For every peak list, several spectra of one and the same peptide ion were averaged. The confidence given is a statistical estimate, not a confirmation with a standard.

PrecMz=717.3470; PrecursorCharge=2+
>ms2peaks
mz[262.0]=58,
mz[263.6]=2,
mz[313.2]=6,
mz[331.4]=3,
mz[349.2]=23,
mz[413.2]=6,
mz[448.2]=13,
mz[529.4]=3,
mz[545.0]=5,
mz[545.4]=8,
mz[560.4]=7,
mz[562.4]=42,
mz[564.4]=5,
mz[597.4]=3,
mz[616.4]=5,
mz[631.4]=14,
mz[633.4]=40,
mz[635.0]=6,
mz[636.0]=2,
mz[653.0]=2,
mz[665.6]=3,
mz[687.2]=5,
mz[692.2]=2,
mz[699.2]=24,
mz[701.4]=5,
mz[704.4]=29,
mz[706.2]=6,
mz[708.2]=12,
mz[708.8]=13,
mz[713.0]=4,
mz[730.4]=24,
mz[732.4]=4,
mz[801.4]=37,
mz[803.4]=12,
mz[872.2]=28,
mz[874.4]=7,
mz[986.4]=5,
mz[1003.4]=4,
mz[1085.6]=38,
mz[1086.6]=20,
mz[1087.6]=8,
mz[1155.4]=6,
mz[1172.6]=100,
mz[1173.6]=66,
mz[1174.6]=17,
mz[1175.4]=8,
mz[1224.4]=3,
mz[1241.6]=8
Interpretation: (+42.01)-TESAEAVAANVSSR - high
Formula: C57H96N18O25
Calculated mass: 1432.6794 Da
Intensity explained: 81%
Order not fixed by the main ion series: T1-A4, S13-R14
Matched peaks: 1172.6 b12; 1173.6 b12 isotope; 262.0 y2; 562.4 y5; 633.4 y6; 1085.6 b11; 801.4 b8; 704.4 y7; 872.2 b9; 730.4 b7; 349.2 y3; 1086.6 b11 isotope; 631.4 b6; 448.2 y4; 708.2 precursor-18^2+; 803.4 y8; 545.4 y5-17; 1241.6 b13-18; 874.4 y9; 560.4 b5; 413.2 b4-18; 616.4 y6-17; 986.4 b10; 1003.4 y10

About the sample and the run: The sample derives from Danio rerio. Ions fragmented via CID. Fragments were measured at unit resolution, so match them within 0.5 m/z.